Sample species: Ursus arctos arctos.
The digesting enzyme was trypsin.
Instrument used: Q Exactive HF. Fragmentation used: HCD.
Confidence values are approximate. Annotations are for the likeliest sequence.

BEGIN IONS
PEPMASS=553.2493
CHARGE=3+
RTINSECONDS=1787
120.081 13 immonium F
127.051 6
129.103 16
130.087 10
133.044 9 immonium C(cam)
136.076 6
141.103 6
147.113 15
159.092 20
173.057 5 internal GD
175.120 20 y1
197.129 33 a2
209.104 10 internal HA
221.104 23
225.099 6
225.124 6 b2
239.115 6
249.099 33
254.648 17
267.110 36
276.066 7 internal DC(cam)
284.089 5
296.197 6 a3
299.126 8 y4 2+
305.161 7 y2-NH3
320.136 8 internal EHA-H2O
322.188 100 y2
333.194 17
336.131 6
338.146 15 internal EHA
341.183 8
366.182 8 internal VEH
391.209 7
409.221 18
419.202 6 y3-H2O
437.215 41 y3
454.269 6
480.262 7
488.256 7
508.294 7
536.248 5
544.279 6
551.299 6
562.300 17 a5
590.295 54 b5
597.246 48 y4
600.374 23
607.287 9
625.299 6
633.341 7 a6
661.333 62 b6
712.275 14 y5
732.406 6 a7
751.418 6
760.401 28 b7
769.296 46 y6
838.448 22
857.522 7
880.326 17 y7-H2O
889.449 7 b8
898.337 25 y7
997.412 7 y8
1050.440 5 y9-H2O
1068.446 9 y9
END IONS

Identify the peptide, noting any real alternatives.
(pyro)-QLVEHAVEGDC(cam)DFR
Conf.: 99%
Probably mixed in: EHSSLAFWK, charge 2, m/z 552.78; its peaks: 147.113 is y1, 267.110 is b2, 333.194 is y2, 480.262 is y3, 551.299 is y4, 625.299 is b6, 751.418 is y6, 838.448 is y7